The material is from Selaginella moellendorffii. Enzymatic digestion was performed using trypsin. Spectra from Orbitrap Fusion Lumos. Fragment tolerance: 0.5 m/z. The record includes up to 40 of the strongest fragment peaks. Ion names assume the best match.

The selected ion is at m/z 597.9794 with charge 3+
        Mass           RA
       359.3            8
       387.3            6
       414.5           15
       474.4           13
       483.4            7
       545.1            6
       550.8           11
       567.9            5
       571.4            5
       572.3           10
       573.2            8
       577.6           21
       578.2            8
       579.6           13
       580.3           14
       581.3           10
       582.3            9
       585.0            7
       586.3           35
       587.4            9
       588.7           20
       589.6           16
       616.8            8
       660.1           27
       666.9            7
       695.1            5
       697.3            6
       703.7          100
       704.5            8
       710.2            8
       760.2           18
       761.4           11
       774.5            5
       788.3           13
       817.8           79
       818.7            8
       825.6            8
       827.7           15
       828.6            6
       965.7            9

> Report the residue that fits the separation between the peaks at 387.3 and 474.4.
With a residue mass of 87.0, serine (S) matches the gap of 87.1.

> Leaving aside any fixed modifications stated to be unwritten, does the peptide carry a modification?
None to report.

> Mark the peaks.
827.7,y7
414.5,y7 2+
567.9,y10 2+
616.8,y11 2+
660.1,y12 2+
703.7,y13 2+
760.2,y14 2+
817.8,y15 2+
387.3,b4
474.4,b5
965.7,b10
483.4,b10 2+
359.3,a4
828.6,y7 isotope

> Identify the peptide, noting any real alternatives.
* GTDISSPHGIPVDLLDR	99%

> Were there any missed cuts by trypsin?
Missed sites: 0.

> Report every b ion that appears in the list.
b4, b5 and b10.

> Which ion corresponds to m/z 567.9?
m/z 567.9: y10 2+, the last 10 residues (HGIPVDLLDR), charge 2+.